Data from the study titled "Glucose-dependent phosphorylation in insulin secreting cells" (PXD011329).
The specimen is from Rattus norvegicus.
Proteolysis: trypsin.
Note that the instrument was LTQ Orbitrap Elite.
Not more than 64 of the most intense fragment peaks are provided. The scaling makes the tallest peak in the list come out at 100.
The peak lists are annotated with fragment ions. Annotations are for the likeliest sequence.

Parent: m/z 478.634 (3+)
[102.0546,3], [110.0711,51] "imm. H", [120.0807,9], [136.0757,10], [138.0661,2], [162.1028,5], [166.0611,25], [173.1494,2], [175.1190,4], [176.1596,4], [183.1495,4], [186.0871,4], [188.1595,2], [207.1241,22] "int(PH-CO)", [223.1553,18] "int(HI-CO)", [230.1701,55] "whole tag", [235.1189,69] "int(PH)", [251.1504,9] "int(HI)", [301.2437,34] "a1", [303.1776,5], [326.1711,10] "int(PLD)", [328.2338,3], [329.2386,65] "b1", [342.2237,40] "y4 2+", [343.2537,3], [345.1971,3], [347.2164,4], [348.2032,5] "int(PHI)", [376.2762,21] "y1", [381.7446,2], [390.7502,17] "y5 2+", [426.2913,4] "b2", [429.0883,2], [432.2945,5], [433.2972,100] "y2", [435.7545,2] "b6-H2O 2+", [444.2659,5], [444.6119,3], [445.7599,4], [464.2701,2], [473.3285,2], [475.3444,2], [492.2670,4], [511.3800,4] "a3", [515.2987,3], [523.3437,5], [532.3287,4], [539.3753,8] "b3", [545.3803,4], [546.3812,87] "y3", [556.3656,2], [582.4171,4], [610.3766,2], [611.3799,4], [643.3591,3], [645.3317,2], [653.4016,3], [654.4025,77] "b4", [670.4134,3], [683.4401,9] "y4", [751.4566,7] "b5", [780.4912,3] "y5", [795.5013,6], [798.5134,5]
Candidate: [TMT6plex]-VPLDPHIGK[TMT6plex], probability 0.99
Mods: a TMT 6/10/11-plex tag on the N-terminus and a TMT 6/10/11-plex tag on K9 | Formula: C61[13C]8H114N14[15N]2O16 | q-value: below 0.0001 | Source protein: Cytosolic Fe-S cluster assembly factor NUBP1 (Nubp1, Q5I0L4) | Location: 267-275 | Organism: Rattus norvegicus